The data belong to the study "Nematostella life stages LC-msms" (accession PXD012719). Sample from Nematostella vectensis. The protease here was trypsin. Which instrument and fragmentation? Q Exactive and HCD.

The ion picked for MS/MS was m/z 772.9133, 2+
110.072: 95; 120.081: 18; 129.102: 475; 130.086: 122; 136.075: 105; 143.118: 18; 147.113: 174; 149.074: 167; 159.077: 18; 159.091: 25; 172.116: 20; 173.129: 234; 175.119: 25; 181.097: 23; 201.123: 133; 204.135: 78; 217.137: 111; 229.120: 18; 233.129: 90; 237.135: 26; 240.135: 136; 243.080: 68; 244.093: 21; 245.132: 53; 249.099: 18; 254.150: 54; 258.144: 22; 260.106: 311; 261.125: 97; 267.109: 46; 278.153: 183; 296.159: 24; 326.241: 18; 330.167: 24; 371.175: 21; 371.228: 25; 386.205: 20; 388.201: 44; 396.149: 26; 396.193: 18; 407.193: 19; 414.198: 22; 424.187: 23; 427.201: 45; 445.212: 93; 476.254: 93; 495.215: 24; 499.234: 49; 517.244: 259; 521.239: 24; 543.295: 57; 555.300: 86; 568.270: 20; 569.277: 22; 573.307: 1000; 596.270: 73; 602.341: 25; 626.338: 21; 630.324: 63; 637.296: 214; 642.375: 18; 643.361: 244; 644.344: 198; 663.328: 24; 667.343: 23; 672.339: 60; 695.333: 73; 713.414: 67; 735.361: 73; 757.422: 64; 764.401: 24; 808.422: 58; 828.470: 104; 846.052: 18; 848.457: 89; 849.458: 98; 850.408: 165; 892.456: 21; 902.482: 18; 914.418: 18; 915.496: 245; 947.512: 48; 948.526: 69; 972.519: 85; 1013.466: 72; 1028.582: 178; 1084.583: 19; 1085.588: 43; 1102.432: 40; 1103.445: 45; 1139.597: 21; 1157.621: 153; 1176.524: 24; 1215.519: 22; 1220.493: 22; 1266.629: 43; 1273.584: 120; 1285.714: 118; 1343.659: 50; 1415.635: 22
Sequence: MQKEISALAPPTMK
P(correct): 99%
Mods: none
Theoretical neutral mass: 1543.8102 Da
Cleavages seen: 11 of 13
Stretches of unproven order: M1-Q2, P11-T12
What each peak is: y1-H2O+ 129.102, y1-NH3+ 130.086, y1+ 147.113, int(SA) 159.077, int(IS-CO) 173.129, int(IS) 201.123, int(KE-H2O) 240.135, b2-NH3+ 243.080, int(KE) 258.144, b2+ 260.106, y2-NH3+ 261.125, y2+ 278.153, int(PPT) 296.159, int(EIS) 330.167, b3-NH3+ 371.175, int(KEI) 371.228, int(QKE) 386.205, b3+ 388.201, int(PPTM) 427.201, y4+ 476.254, b4-H2O+ 499.234, b4+ 517.244, y5-H2O+ 555.300, y5+ 573.307, y6-H2O+ 626.338, b5+ 630.324, y12++ 643.361, y6+ 644.344, y7+ 757.422, parent-NH3++ 764.401, y8+ 828.470, y9+ 915.496, b9+ 972.519, y10+ 1028.582, y11+ 1157.621, y12+ 1285.714